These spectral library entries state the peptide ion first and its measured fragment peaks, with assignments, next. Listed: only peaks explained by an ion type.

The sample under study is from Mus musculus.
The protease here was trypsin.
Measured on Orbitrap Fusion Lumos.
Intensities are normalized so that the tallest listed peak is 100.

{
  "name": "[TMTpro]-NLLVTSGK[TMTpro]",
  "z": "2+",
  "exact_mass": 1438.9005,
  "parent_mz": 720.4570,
  "m_z": [305.21, 419.26, 451.32, 504.35, 508.34, 532.34, 595.37, 617.43, 645.42, 696.42, 744.49, 795.49, 845.54, 908.57],
  "relInt": [84, 62, 100, 26, 30, 70, 26, 15, 71, 44, 42, 18, 12, 13],
  "annotation": ["intact tag", "b1", "y1", "a2", "y2", "b2", "y3", "a3", "b3", "y4", "b4", "y5", "b5", "y6"]
}
ID confidence: 99%

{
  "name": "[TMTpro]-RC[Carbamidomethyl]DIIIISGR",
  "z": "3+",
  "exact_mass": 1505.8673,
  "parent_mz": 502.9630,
  "m_z": [158.09, 175.12, 302.15, 305.21, 319.17, 432.26, 481.77, 545.34, 658.42, 719.35, 736.37, 771.51, 832.43, 1046.56, 1506.87],
  "relInt": [24, 54, 19, 31, 26, 29, 33, 49, 39, 34, 100, 68, 14, 32, 82],
  "annotation": ["y1-17", "y1", "y3-17", "intact tag", "y3", "y4", "b5^2", "y5", "y6", "b3-17", "b3", "y7", "b4-17", "y9", "precursor"]
}
ID confidence: 99%

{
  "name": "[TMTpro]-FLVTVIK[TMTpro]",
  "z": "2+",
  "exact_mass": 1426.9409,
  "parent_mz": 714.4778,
  "m_z": [120.08, 201.12, 305.21, 424.29, 451.32, 452.28, 537.37, 564.40, 565.37, 636.44, 663.47, 664.43, 747.47, 764.52, 765.48, 836.56, 846.54, 863.59, 864.55, 976.67, 977.63],
  "relInt": [23, 8, 44, 31, 100, 86, 10, 48, 79, 11, 16, 60, 26, 35, 49, 7, 27, 13, 25, 11, 16],
  "annotation": ["F immonium", "internal-VT", "intact tag", "a1", "y1", "b1", "a2", "y2", "b2", "a3", "y3", "b3", "b4-18", "y4", "b4", "a5", "b5-18", "y5", "b5", "y6", "b6"]
}
ID confidence: 99%

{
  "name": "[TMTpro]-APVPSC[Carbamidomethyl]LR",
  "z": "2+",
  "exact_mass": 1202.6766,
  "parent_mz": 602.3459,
  "m_z": [158.09, 175.12, 288.20, 305.21, 327.11, 345.12, 348.26, 376.25, 431.21, 458.21, 544.38, 572.37, 615.29, 632.32, 811.41, 828.44],
  "relInt": [16, 82, 14, 44, 25, 28, 34, 80, 17, 23, 21, 69, 90, 45, 22, 100],
  "annotation": ["y1-17", "y1", "y2", "intact tag", "internal-PSC[Carbamidomethyl]-18", "internal-PSC[Carbamidomethyl]", "a1", "b1", "y3-17", "internal-PSC[Carbamidomethyl]L", "a3", "b3", "y5-17", "y5", "y7-17", "y7"]
}
ID confidence: 99%